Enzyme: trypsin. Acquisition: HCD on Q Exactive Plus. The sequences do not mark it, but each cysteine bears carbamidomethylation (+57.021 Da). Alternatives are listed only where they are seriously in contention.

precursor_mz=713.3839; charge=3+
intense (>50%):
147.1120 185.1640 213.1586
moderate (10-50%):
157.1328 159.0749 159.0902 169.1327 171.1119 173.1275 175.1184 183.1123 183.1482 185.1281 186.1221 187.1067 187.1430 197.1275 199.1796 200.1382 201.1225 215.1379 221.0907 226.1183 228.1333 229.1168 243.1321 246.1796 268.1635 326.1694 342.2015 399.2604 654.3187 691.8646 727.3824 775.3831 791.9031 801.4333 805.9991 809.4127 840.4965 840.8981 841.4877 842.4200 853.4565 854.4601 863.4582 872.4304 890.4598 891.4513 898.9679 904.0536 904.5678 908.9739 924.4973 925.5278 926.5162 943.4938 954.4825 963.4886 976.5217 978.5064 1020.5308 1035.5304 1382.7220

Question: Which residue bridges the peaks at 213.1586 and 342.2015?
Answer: Measured gap 129.0429 versus residue mass 129.0426: a match to glutamate (E).

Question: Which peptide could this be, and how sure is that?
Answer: VLELTEAPHIERELMMVK (secure, 99%)

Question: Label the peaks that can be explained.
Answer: a2 185.1640 | b2 213.1586 | y1 147.1120 | y16^2 963.4886 | y14^2 842.4200 | y11^2 691.8646 | internal LT 215.1379 | y15^2 898.9679 | internal LT-18 197.1275 | y12^2 727.3824 | internal LE 243.1321 | b3 342.2015 | y13^2 791.9031 | y2 246.1796 | y15-17^2 890.4598 | y16-18^2 954.4825 | y11 1382.7220 | internal LT-28 187.1430 | b8 isotope 854.4601 | b8 853.4565 | y8 1035.5304

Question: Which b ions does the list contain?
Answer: b2, b3 and b8.

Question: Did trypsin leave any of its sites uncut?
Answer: Cleavage was missed after R12, for a total of 1.

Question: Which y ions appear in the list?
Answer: y1, y2, y8, y11, y12, y13, y14, y15 and y16.